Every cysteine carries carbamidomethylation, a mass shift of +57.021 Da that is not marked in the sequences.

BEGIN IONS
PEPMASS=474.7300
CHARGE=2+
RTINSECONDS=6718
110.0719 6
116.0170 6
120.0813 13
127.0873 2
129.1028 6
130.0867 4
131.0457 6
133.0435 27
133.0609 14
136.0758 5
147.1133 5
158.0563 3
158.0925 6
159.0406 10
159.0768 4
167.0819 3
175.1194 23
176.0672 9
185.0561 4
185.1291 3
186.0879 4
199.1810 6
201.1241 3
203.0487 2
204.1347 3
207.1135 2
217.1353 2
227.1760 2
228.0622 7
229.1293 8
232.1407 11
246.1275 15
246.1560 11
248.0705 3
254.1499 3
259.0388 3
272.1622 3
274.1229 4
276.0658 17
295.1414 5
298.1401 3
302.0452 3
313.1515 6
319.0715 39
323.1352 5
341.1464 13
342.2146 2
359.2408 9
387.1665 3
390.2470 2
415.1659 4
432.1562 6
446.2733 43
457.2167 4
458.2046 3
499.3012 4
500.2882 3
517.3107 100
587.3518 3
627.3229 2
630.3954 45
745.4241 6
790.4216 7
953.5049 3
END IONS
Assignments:
y(1) 175.1194
y(2) 246.1560
y(3) 359.2408
y(4) 446.2733
y(5) 517.3107
y(6) 630.3954
y(7) 790.4216
b(1) 159.0406
b(2) 319.0715
b(3) 432.1562
y(1)-NH3 158.0925
y(2)-NH3 229.1293
y(3)-NH3 342.2146
y(5)-H2O 499.3012
y(5)-NH3 500.2882
a(1) 131.0457
int AS 159.0768
int LA 185.1291
int SI 201.1241
int CL-CO 246.1275
int LAS-H2O 254.1499
int LAS 272.1622
int CL 274.1229
Imm-C(cam) 133.0435
Call: [Carbamyl]-DCLASIAR (good)
Formula: C37H65N13O14S; Explained intensity: 65%; Source protein: Tubulin--tyrosine ligase-like protein 12 (TTLL12, Q14166); Residues the ladder does not order: none

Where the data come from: Species sampled: Homo sapiens. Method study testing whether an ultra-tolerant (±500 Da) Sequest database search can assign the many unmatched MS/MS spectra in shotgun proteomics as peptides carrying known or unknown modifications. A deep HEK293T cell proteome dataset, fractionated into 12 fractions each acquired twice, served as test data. Experimental condition: strain: HEK293T; material: cells; method: Q Exactive, data-dependent MS/MS. Proteolysis: trypsin. The technique used to fragment the peptides was HCD.